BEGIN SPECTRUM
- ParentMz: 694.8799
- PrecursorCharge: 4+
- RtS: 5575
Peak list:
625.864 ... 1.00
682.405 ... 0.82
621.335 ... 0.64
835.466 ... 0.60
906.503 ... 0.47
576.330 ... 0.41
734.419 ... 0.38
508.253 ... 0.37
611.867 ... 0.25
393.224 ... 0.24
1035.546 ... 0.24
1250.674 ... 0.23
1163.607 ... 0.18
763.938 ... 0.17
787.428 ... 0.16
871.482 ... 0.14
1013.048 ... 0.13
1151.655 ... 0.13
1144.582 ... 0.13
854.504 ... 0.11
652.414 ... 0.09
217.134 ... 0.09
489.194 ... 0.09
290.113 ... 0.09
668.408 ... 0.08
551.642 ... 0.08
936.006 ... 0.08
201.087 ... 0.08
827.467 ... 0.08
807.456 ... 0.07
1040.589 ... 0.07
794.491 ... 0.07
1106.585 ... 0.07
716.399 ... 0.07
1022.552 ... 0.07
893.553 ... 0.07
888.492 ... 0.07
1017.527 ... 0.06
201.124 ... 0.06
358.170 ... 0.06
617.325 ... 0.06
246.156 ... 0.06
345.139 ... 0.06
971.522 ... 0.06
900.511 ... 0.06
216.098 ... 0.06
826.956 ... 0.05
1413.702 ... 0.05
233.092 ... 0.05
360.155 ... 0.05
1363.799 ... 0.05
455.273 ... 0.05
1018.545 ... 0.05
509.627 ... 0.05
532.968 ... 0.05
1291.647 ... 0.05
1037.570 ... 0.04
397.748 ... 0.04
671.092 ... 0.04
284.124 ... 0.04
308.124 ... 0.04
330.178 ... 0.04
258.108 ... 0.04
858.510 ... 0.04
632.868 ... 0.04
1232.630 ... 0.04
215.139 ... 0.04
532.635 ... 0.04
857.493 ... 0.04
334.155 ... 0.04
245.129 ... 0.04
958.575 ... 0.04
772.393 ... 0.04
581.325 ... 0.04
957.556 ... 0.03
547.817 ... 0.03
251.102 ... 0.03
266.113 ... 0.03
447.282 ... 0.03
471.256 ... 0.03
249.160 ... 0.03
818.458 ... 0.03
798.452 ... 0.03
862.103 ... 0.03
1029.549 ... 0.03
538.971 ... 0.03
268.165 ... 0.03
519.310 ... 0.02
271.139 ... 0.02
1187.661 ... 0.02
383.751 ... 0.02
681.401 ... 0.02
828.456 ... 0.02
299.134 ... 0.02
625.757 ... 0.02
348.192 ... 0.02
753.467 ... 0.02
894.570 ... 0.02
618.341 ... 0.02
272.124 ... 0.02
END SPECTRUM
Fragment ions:
m/z 246.16: y2
m/z 393.22: y3
m/z 508.25: y4
m/z 621.34: y5
m/z 734.42: y6
m/z 835.47: y7
m/z 906.50: y8
m/z 1035.55: y9
m/z 1106.59: y10
m/z 1163.61: y11
m/z 1413.70: y13
m/z 681.40: b6
m/z 794.49: b7
m/z 397.75: b7 2+
m/z 893.55: b8
m/z 447.28: b8 2+
m/z 519.31: b10 2+
m/z 547.82: b11 2+
m/z 1151.66: b12
m/z 576.33: b12 2+
m/z 625.86: b13 2+
m/z 1363.80: b14
m/z 682.41: b14 2+
m/z 455.27: b14 3+
m/z 763.94: b15 2+
m/z 509.63: b15 3+
m/z 807.46: b16 2+
m/z 871.48: b18 2+
m/z 581.33: b18 3+
m/z 936.01: b19 2+
m/z 971.52: b20 2+
m/z 888.49: y8-H2O
m/z 1017.53: y9-H2O
m/z 1232.63: y12-H2O
m/z 798.45: b16-H2O 2+
m/z 826.96: b17-H2O 2+
m/z 1013.05: b21-H2O 2+
m/z 201.09: AE internal
m/z 215.14: TL internal
m/z 216.10: SGA internal
m/z 233.09: YS-H2O internal
m/z 251.10: YS internal
m/z 258.11: GAE internal
m/z 271.14: GGGV internal
m/z 272.12: AEA internal
m/z 290.11: YSG-H2O internal
m/z 308.12: YSG internal
m/z 345.14: SGAE internal
Likeliest peptide: KAERPVIVSGGGVIYSGAEATLLDFAR (99%)
Modified residues: none | Formula: C124H202N34O38 | Theoretical neutral mass: 2775.4919 Da | Backbone bonds with an ion: 19 of 26 | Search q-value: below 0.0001 | From protein: 3D-(3,5/4)-trihydroxycyclohexane-1,2-dione hydrolase (Pden_1675, A1B2M8) | Position in protein: 226-252 | Organism: Paracoccus denitrificans | Neutral mass: 2775.490 Da

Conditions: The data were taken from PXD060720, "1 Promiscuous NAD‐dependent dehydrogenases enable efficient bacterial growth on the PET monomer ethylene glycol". Sample origin: Paracoccus denitrificans SD1. Sample conditions: material: cells. Proteolytic enzyme: trypsin. The spectra come from Orbitrap Exploris 480, and fragmentation was by HCD.